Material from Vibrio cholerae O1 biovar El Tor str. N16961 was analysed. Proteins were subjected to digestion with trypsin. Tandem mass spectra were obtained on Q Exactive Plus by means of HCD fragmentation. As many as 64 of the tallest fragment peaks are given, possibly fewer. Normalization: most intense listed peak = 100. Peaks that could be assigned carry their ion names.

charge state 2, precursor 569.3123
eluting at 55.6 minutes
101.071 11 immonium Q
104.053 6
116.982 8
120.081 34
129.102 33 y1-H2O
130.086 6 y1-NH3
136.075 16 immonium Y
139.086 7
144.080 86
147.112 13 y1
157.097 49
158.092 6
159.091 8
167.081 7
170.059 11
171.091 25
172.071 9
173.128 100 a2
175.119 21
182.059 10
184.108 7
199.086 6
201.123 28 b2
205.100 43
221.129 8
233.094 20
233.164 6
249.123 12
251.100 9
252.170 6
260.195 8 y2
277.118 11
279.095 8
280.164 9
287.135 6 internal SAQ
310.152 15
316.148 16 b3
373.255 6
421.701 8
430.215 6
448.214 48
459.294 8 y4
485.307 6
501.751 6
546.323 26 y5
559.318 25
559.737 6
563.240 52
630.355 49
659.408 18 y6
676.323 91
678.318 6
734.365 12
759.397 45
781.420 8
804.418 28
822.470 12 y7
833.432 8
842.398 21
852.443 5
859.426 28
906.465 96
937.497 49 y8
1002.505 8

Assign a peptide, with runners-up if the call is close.
- SIDYLSAQLK - confident, 99%

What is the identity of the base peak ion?
The peak at m/z 173.128 belongs to a2, i.e. the first 2 residues (SI), charge 1+, minus CO.

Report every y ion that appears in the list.
y1, y2, y4, y5, y6, y7 and y8.